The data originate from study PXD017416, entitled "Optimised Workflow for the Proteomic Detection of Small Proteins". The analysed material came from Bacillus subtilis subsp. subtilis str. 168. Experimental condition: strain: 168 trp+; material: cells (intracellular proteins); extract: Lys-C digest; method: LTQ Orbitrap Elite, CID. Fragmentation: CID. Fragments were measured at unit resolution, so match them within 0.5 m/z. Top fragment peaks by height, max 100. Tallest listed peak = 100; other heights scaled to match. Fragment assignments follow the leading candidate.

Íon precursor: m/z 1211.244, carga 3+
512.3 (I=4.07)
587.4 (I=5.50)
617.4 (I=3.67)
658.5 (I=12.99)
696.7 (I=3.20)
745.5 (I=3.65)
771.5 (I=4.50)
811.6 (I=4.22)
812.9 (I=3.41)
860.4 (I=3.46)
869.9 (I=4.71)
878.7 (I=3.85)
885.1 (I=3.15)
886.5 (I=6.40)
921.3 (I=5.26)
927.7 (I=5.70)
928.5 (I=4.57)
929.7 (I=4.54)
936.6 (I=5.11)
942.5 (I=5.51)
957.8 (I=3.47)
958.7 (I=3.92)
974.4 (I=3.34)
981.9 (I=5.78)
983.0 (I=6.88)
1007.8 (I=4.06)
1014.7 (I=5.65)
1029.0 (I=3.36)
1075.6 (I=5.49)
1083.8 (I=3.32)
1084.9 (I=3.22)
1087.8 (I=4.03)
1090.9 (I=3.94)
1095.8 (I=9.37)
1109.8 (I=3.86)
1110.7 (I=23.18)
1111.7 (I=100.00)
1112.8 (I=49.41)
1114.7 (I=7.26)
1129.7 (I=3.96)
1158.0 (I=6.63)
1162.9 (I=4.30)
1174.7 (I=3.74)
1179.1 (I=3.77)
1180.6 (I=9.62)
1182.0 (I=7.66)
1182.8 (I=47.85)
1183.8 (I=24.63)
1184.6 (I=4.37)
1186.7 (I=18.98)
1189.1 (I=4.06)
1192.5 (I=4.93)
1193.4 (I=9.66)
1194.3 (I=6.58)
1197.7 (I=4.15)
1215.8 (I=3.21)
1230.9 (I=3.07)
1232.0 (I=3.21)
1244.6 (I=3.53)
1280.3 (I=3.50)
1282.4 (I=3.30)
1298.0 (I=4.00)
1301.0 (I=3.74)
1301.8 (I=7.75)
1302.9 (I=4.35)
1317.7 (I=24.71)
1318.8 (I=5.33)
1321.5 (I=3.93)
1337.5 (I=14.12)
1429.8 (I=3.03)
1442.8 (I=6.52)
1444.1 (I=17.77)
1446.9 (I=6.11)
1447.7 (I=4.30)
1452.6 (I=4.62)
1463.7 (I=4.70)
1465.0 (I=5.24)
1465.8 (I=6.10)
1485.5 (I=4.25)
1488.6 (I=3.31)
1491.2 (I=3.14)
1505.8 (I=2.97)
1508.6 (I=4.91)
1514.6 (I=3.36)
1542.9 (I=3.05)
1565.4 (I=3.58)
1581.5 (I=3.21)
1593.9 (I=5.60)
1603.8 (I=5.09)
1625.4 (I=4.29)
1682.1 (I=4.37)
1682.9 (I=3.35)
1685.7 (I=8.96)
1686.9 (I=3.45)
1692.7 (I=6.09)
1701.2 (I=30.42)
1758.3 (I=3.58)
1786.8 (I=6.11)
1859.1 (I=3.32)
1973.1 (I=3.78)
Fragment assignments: y_5 = 587.4 | y_6 = 658.5 | y_7 = 771.5 | y_8 = 886.5 | y_9 = 1014.7 | y_10 = 1129.7 | y_12 = 1317.7 | y_20++ = 1095.8 | y_23++ = 1280.3 | y_24++ = 1337.5 | y_26++ = 1444.1 | b_5 = 617.4 | b_6 = 745.5 | b_7 = 860.4 | b_12 = 1442.8 | b_14 = 1685.7 | b_30++ = 1701.2 | y_12 isotope = 1318.8 | b_14 isotope = 1686.9
Match: [+57.0215]-MSDLLQDVNQQLDQTANTLESTDQDIANQIRG (confidence 30%); alternatively MSD[+57.0215]LLQDVNQQLDQTANTLESTDQDIANQIRG (confidence 20%); alternatively M[+57.0215]SDLLQDVNQQLDQTANTLESTDQDIANQIRG (confidence 10%); alternatively something unlisted (confidence 40%)
Precursor neutral mass: 3630.710 Da